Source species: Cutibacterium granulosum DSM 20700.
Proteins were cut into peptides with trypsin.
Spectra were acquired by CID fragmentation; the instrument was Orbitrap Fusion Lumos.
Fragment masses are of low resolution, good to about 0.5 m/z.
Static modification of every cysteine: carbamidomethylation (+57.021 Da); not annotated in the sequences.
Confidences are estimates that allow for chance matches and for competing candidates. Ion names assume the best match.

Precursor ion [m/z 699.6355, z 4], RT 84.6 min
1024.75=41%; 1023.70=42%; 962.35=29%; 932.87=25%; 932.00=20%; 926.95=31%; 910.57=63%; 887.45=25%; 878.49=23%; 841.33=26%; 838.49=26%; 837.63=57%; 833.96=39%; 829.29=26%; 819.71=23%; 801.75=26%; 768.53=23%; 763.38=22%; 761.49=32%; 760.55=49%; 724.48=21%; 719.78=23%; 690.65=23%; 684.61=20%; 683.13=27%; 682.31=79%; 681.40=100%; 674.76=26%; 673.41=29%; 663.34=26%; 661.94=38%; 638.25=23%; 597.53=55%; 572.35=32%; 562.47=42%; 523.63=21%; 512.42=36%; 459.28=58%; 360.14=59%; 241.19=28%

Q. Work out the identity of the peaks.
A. 360.14 [y3 +VNK]; 459.28 [y4 +V]; 572.35 [y5 +L]; 673.41 [y6 +T]; 760.55 [y7 +S]; 801.75 [y15++]; 837.63 [y16++ +A]; 887.45 [y17++ +V]; 763.38 [b8]; 910.57 [b9 +F]; 1023.70 [b10 +I]; 512.42 [b10++]; 597.53 [b12++ +VA]; 661.94 [b13++ +E]; 719.78 [b14++ +D]; 926.95 [b18++]; 962.35 [b19++ +A]

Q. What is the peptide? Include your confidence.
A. VIAAHGTLFIVAEDVEGEALSTLVVNK
Assignment confidence: 99%

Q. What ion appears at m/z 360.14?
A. That's y3 at m/z 360.14, in other words the last 3 residues (VNK), charge 1+.

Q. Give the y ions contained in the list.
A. y3, y4, y5, y6, y7, y15, y16 and y17.

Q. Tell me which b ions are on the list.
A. b8, b9, b10, b12, b13, b14, b18 and b19.